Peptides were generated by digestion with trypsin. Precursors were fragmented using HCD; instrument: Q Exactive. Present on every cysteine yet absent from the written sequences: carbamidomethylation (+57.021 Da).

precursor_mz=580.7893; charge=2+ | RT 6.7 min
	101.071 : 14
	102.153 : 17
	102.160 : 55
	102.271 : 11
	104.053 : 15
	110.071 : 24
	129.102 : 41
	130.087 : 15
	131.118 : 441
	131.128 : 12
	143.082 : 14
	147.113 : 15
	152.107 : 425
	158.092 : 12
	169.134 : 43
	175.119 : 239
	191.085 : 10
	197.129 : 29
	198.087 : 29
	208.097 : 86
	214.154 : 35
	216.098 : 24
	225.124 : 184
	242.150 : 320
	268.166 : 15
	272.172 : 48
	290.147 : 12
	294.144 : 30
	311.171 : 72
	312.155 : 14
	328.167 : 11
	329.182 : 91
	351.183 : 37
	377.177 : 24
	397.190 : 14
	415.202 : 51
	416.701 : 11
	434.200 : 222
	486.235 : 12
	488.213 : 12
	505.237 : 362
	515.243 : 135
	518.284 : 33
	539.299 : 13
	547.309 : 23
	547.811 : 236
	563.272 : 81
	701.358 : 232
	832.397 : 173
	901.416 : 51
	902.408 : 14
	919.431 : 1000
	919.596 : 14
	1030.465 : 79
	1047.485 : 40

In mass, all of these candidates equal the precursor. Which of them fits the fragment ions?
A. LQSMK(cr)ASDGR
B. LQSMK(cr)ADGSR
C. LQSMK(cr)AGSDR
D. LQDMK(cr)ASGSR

LQSMK(cr)AGSDR, candidate C. Matched b and y fragment ions: 11 for A, 11 for B, 13 for C and 5 for D.

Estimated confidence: almost certain
Interpreted peaks: 101.07 = Imm-Q | 104.05 = Imm-M | 158.09 = y1-NH3+ | 175.12 = y1+ | 198.09 = internal QS-H2O | 214.15 = a2+ | 216.10 = internal QS | 225.12 = b2-NH3+ | 242.15 = b2+ | 268.17 = internal K(cr)A | 290.15 = y2+ | 311.17 = b3-H2O+ | 312.16 = b3-NH3+ | 328.17 = internal MK(cr) | 329.18 = b3+ | 351.18 = y6++ | 377.18 = y3+ | 397.19 = internal SMK(cr)-H2O | 415.20 = internal SMK(cr) | 416.70 = y7++ | 434.20 = y4+ | 486.24 = internal SMK(cr)A | 488.21 = y5-NH3+ | 505.24 = y5+ | 515.24 = y9-H2O++ | 701.36 = y6+ | 832.40 = y7+ | 901.42 = y8-H2O+ | 902.41 = y8-NH3+ | 919.43 = y8+ | 1030.47 = y9-NH3+ | 1047.49 = y9+